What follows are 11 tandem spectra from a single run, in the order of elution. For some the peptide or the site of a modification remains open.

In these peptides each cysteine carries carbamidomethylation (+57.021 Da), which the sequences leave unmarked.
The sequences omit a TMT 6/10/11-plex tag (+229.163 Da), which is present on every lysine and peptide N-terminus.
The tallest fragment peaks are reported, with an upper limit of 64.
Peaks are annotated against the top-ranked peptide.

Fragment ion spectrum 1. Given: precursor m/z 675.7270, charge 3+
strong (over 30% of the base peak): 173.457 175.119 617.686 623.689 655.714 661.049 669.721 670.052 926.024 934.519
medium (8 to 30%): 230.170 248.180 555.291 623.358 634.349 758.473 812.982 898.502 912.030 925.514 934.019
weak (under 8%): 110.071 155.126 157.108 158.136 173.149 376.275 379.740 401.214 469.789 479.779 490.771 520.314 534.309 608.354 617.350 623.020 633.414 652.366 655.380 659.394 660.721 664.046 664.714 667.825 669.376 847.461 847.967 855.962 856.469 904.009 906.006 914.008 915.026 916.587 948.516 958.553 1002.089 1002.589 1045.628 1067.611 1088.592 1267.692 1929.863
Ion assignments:
precursor-NH3+++: 670.052
b10++: 926.024
precursor-H2O+++: 669.721
y1: 175.119
cleaved tag: 230.170
y7++: 555.291
b7++: 634.349
y4: 758.473
b8++: 812.982
b5++: 534.309
y6: 958.553
y6++: 479.779
b5: 1067.611
y4++: 379.740
b4: 916.587
y1-H2O: 157.108
y3: 401.214
b7: 1267.692
Putative peptide: TVKEEAEKPER and a sodium ion in place of a proton (+21.982 Da), position not fixed by the fragments
Confidence: 0.90

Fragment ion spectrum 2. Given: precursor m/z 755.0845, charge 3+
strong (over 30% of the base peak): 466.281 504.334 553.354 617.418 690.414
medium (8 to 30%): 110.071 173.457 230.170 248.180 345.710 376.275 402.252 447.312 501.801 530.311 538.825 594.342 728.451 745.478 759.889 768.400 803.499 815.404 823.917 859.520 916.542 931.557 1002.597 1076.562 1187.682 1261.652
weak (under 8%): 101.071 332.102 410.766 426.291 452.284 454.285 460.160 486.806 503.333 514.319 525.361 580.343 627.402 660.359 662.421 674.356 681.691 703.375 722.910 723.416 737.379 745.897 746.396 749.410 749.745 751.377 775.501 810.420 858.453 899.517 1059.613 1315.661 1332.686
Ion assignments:
y3: 504.334
y4: 617.418
b4: 690.414
b6++: 466.281
b3: 553.354
b4++: 345.710
b5: 803.499
b12++: 759.889
y7: 916.542
b6: 931.557
y1: 376.275
cleaved tag: 230.170
b7++: 501.801
Imm-H: 110.071
b9++: 594.342
b13++: 823.917
y8: 1076.562
b5++: 402.252
y5: 745.478
b7: 1002.597
b8++: 530.311
y5-NH3: 728.451
y2: 447.312
b13-NH3++: 815.404
y10: 1261.652
b9: 1187.682
y6: 859.520
y11: 1332.686
precursor-NH3+++ iso1: 749.745
a4: 662.421
b8: 1059.613
a3: 525.361
b10++: 674.356
a5: 775.501
b2: 454.285
Imm-Q: 101.071
b12-NH3++: 751.377
precursor-NH3+++: 749.410
int. QCGN: 460.160
a2: 426.291
int. CGN: 332.102
y7-NH3: 899.517
y11-NH3: 1315.661
Putative peptide: E(-h2o)IVHIQAGQCGNQIGAK
Confidence: 0.45
Also possible: E(-h2o)IVHLQAGQCGNQIGAK, 0.45

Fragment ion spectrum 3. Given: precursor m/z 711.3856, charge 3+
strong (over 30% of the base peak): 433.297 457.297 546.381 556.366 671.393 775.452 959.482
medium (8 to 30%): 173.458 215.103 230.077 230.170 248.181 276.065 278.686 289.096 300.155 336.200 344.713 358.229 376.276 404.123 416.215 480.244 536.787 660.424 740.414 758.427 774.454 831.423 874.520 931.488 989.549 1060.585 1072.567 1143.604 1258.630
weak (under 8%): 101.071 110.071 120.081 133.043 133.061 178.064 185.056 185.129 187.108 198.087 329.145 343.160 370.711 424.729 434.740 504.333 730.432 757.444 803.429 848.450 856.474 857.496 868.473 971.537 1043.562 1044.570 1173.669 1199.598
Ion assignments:
y5: 775.452
y2: 433.297
b6: 959.482
b4: 671.393
b3: 556.366
y3: 546.381
b2: 457.297
b9: 1258.630
y4: 660.424
b5: 831.423
y7: 989.549
y6: 874.520
cleaved tag: 230.170
y1: 376.276
y8: 1060.585
b7: 1072.567
b8: 1143.604
y5-NH3: 758.427
a6: 931.488
int. CQ: 289.096
int. N(deam)N: 230.077
int. DCQ: 404.123
b1: 358.229
int. LAD: 300.155
int. DC: 276.065
int. VD: 215.103
int. VD-CO: 187.108
Imm-C(cam): 133.043
y7-H2O: 971.537
Imm-Q: 101.071
a5: 803.429
a7: 1044.570
y8-NH3: 1043.562
int. VN(deam)N: 329.145
y6-NH3: 857.496
int. N(deam)NI: 343.160
y9: 1173.669
int. LA: 185.129
Putative peptide: QVVDCQLADVN(deam)NIGK
Confidence: 0.95
Elemental formula: C85[13C]8H156N22[15N]2O30S | Error: +0.0 ppm

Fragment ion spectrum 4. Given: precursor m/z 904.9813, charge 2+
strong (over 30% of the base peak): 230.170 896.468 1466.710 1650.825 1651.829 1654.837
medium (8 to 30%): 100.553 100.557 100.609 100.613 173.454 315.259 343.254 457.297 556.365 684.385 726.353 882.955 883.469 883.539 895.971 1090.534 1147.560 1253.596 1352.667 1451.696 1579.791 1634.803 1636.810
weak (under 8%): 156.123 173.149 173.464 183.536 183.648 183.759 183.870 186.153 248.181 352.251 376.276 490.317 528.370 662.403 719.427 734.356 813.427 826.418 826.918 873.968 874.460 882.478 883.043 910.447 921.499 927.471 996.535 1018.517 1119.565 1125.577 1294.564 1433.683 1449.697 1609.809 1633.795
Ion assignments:
cleaved tag: 230.170
precursor-NH3++: 896.468
y11: 1466.710
y9: 1253.596
precursor-H2O++: 895.971
b2: 457.297
b1: 343.254
a1: 315.259
y8: 1090.534
y10: 1352.667
b3: 556.365
b7: 1147.560
y5: 662.403
a7: 1119.565
a3: 528.370
b4: 719.427
y7: 927.471
y1: 376.276
b11: 1433.683
y3: 490.317
b6: 996.535
y7-NH3: 910.447
y6: 813.427
Putative peptide: INVYYNEATGGK with a sodium ion in place of a proton (+21.982 Da); the site is not settled
Confidence: 0.90

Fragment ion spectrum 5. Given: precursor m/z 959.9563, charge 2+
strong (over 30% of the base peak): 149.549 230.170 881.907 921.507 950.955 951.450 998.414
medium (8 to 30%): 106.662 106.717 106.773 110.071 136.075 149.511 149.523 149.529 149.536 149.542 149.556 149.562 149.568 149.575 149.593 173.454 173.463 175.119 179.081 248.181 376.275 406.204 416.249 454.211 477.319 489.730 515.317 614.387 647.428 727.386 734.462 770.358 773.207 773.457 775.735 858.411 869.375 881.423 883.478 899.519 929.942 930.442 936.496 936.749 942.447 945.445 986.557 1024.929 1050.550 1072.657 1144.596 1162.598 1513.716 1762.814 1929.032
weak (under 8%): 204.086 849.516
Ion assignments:
precursor-NH3++: 951.450
cleaved tag: 230.170
precursor-H2O++: 950.955
b6: 921.507
y9: 998.414
y1: 175.119
Imm-Y: 136.075
b2: 515.317
b1: 416.249
y4: 406.204
b3: 614.387
b11: 1513.716
b7: 1050.550
y8: 869.375
Putative peptide: WVVIGDENYGEGSSR with a sodium ion in place of a proton (+21.982 Da) (unlocalised)
Confidence: 0.90

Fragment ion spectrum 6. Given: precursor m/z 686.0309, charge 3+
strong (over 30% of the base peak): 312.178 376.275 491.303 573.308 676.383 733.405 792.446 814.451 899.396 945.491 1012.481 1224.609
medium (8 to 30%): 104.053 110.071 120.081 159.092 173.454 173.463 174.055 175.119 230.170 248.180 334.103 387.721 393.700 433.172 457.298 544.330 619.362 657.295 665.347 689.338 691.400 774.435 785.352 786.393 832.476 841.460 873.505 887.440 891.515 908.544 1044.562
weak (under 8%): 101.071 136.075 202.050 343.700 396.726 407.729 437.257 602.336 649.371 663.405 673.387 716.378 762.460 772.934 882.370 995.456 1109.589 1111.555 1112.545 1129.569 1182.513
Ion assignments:
y5: 733.405
y1: 376.275
b5: 792.446
b8: 1224.609
y2: 491.303
y4: 676.383
b6: 891.515
b4: 691.400
b5-H2O: 774.435
cleaved tag: 230.170
b3: 544.330
int. W(diox)D: 334.103
b2: 457.298
b6-H2O: 873.505
y3: 619.362
int. VW(diox)D: 433.172
y6: 832.476
Imm-W: 159.092
Imm-F: 120.081
y3-NH3: 602.336
Imm-Q: 101.071
a4: 663.405
y5-NH3: 716.378
b4-H2O: 673.387
b7: 1109.589
Putative peptide: NISFTVW(diox)DVGGQDK
Confidence: 0.90
Elemental formula: C86[13C]8H144N20[15N]2O29 | Error: +1.5 ppm

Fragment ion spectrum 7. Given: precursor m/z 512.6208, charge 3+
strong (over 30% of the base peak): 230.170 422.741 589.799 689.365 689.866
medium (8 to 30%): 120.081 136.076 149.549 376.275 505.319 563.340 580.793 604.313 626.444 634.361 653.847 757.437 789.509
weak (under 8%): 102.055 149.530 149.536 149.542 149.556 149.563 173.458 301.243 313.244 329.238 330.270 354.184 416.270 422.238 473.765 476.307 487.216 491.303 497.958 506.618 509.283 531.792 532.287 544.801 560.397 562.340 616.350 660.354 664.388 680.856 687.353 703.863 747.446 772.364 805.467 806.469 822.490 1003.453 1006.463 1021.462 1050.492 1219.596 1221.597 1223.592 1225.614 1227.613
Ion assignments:
cleaved tag: 230.170
y1: 376.275
Imm-F: 120.081
b3: 563.340
y8++: 604.313
y2: 491.303
b1: 329.238
y3: 562.340
y5-NH3: 805.467
precursor-H2O+++: 506.618
b2: 416.270
a1: 301.243
y5: 822.490
Putative peptide: VSFELFADK plus a sodium ion in place of a proton (+21.982 Da), site not determined
Confidence: 0.90

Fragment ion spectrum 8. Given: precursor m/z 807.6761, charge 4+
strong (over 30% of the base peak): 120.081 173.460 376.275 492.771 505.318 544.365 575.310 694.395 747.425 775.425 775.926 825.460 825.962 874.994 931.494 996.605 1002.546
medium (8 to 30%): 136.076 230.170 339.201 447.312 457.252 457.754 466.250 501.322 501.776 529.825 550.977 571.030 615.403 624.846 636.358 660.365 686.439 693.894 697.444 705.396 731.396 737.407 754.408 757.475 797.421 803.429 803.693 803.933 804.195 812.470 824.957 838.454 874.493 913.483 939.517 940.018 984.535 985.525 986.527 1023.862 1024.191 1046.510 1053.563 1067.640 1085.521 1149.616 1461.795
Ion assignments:
b11++ iso2: 825.962
b11++ iso1: 825.460
b10++ iso1: 775.926
y1: 376.275
Imm-F: 120.081
b9++ iso1: 694.395
y2: 505.318
b10++: 775.425
b11++: 824.957
b9++: 693.894
cleaved tag: 230.170
y4: 737.407
b5++: 529.825
y5: 838.454
y6: 985.525
y3: 636.358
Imm-Y: 136.076
y18++: 1085.521
b12++: 874.493
Putative peptide: IKWGDAGAEYVVESTGVFTTMEK plus a sodium ion in place of a proton (+21.982 Da), site not determined
Confidence: 0.90

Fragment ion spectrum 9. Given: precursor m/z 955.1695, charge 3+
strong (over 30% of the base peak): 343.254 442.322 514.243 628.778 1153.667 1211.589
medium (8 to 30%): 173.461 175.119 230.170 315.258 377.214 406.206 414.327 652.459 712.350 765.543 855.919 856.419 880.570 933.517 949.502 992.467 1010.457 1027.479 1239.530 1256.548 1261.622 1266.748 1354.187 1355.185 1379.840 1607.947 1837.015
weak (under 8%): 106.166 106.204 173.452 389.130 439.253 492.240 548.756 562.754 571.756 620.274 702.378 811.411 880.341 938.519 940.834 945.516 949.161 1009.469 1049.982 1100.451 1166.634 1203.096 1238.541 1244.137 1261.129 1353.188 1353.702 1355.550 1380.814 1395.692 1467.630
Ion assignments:
y8++: 514.243
b2: 442.322
y11++: 628.778
b1: 343.254
y22++: 1211.589
b9: 1153.667
y8: 1027.479
cleaved tag: 230.170
y18++: 992.467
y3: 377.214
y15++ iso1: 856.419
b6: 880.570
y15++: 855.919
b13: 1607.947
a1: 315.258
y1: 175.119
y6++: 406.206
y23++ iso1: 1261.622
y11: 1256.548
b4: 652.459
precursor-H2O+++ iso1: 949.502
b16: 1837.015
b10: 1266.748
b5: 765.543
y11-NH3: 1239.530
a2: 414.327
y8-NH3: 1010.457
b11: 1379.840
y13-NH3: 1467.630
y9++: 571.756
y23++: 1261.129
y6: 811.411
y11-H2O: 1238.541
b21++: 1244.137
int. PLLD: 439.253
precursor-H2O+++: 949.161
y4: 492.240
y19++: 1049.982
y8-H2O: 1009.469
int. DTGD: 389.130
y9-H2O++: 562.754
Putative peptide: LVPLLDTGDIIIDGGN(deam)SEYRDTTR
Confidence: 0.99
Elemental formula: C121[13C]4H204N31[15N]O44 | Error: +1.8 ppm

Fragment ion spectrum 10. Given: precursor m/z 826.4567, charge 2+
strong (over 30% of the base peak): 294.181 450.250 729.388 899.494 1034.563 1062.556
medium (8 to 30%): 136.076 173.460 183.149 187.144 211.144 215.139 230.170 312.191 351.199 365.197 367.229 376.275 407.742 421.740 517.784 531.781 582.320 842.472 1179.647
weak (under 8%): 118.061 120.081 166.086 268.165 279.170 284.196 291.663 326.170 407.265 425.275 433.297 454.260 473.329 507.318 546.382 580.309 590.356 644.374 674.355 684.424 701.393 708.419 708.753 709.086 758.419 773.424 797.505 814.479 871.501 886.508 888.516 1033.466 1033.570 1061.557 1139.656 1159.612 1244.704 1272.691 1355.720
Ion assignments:
b7: 1062.556
b6: 899.494
b6++: 450.250
a7: 1034.563
int. PIT-H2O: 294.181
b4: 729.388
b5: 842.472
int. PIT: 312.191
int. IT-CO: 187.144
int. PI-CO: 183.149
int. IT: 215.139
Imm-Y: 136.076
b3: 582.320
int. PI: 211.144
b7++: 531.781
cleaved tag: 230.170
b1: 367.229
a4: 701.393
Imm-F: 120.081
b9: 1272.691
b2: 454.260
a5: 814.479
y5: 590.356
b10-H2O: 1355.720
y2: 279.170
int. PITL: 425.275
y1: 166.086
a9: 1244.704
a6: 871.501
b8++: 580.309
b8: 1159.612
Putative peptide: HSQFIGYPITLF
Confidence: 0.99
Elemental formula: C78[13C]4H119N16[15N]O19 | Error: +1.0 ppm

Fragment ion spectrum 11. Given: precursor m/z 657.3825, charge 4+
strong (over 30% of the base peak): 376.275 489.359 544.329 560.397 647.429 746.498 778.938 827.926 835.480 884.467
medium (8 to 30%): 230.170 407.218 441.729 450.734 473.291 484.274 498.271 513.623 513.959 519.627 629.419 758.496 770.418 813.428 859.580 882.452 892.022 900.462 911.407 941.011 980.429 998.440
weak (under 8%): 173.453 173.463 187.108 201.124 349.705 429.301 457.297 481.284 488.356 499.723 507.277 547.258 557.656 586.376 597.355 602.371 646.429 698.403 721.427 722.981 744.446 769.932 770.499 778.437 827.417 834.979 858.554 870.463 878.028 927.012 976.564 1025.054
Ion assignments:
y4: 647.429
y2: 489.359
y1: 376.275
b11++: 827.926
y5: 746.498
b12++: 884.467
b11-H3PO4++: 778.938
int. AKD: 544.329
b12-H3PO4++: 835.480
y3: 560.397
b13-H3PO4++: 892.022
b13++: 941.011
b7-H3PO4: 900.462
b7-H2O: 980.429
int. KD: 473.291
y6: 859.580
cleaved tag: 230.170
b6-H3PO4: 813.428
y10++: 758.496
b10++: 770.418
y4-H2O: 629.419
b7: 998.440
b6: 911.407
b5-H3PO4: 698.403
b4-H3PO4: 597.355
b10-H3PO4++: 721.427
a2: 429.301
b2: 457.297
int. SL: 201.124
b15-H2O++: 1025.054
int. KDL: 586.376
y12++: 858.554
int. VS: 187.108
y9++: 722.981
Putative peptide: INAS(ph)TDSLAKDLIVSALK
Confidence: 0.90
Elemental formula: C105[13C]12H204N24[15N]3O37P | Error: +1.8 ppm

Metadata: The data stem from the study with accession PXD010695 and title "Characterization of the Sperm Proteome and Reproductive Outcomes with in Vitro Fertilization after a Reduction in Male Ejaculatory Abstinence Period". In terms of species, the sample is from Homo sapiens. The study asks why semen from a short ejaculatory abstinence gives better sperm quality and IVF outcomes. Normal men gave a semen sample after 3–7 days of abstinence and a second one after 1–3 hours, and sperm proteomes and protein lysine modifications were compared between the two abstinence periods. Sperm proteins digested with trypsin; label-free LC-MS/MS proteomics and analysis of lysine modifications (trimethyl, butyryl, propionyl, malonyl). The sample: material: sperm from semen; clinical group: normal. Proteins were cut into peptides with trypsin. Recorded with HCD fragmentation (instrument: Orbitrap Fusion).